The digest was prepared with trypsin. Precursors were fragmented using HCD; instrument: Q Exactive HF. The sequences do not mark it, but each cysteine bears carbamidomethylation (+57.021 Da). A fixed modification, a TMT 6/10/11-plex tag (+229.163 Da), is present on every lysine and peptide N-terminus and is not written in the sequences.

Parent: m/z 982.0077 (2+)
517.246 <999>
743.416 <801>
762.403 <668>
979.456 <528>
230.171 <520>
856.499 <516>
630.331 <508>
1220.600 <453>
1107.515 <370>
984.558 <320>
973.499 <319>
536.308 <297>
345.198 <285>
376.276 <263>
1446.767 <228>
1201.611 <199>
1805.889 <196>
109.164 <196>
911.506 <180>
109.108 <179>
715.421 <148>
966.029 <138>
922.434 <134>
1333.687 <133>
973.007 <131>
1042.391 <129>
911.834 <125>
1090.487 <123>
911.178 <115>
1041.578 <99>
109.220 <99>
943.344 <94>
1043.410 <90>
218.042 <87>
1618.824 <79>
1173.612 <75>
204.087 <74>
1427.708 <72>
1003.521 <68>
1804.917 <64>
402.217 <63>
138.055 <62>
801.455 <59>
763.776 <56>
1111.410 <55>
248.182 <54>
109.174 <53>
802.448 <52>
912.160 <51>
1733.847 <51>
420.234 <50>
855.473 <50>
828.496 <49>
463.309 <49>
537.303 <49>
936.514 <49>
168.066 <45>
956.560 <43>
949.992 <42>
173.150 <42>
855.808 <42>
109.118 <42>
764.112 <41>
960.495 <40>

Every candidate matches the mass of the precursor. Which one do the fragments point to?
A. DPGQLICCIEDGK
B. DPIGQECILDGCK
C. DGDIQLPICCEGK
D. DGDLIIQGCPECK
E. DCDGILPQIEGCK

D; DGDLIIQGCPECK.

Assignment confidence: 0.99
Peak labels:
ion	m/z
cleaved tag	230.171
b1	345.198
y1	376.276
b2	402.217
b3	517.246
y2	536.308
b4	630.331
a5	715.421
b5	743.416
y4	762.403
b6	856.499
y5	922.434
a7	956.560
p-H2O++	973.007
p-NH3++	973.499
y6	979.456
b7	984.558
b8	1041.578
y7-NH3	1090.487
y7	1107.515
a9	1173.612
b9	1201.611
y8	1220.600
y9	1333.687
b11	1427.708
y10	1446.767
y12	1618.824